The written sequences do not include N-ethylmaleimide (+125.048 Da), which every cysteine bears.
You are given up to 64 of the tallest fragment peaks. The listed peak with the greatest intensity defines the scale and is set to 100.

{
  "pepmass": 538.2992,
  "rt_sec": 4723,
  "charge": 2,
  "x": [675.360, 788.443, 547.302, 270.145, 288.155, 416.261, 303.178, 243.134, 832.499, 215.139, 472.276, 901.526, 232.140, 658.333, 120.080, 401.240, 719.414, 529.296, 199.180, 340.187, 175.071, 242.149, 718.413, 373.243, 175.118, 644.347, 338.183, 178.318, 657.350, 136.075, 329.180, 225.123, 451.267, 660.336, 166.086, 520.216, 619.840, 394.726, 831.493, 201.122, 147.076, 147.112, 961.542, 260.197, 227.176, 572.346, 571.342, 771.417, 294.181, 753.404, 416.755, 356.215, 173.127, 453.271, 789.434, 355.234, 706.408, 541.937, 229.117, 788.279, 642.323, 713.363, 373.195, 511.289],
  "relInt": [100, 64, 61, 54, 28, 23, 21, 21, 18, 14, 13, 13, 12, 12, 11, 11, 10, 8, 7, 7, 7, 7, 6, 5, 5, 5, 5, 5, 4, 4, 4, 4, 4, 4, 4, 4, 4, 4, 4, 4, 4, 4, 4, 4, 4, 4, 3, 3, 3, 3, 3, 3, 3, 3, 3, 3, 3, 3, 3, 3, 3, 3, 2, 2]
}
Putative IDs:
- SSLLQMLAGR - 99%
Modifications: none | Chemical formula: C45H82N14O14S | Theoretical neutral mass: 1074.5856 Da | Cleavages seen: 8 of 9 | Observed mass: 1074.584 Da | Order not shown by the fragments: none
Annotated peaks:
- 147.076: a2
- 173.127: SL-CO internal
- 175.071: b2
- 175.118: y1
- 199.180: LL-CO internal
- 201.122: SL internal
- 227.176: LL internal
- 232.140: y2
- 242.149: LQ internal
- 270.145: b3-H2O
- 288.155: b3
- 303.178: y3
- 338.183: y6 2+
- 355.234: LLQ internal
- 373.243: a4
- 394.726: y7 2+
- 401.240: b4
- 416.261: y4
- 451.267: y8 2+
- 511.289: b5-H2O
- 529.296: b5
- 547.302: y5
- 642.323: b6-H2O
- 658.333: y6-NH3
- 660.336: b6
- 675.360: y6
- 771.417: y7-NH3
- 788.443: y7
- 901.526: y8

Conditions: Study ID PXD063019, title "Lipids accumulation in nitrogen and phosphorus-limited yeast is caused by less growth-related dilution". Organisms in this study: Yarrowia lipolytica and Rhodotorula toruloides. Conditions of this sample: strain: IFO0880; material: cells; method: label-free data-dependent acquisition, Orbitrap Fusion Lumos. The digest was prepared with trypsin. MS/MS fragmentation: HCD.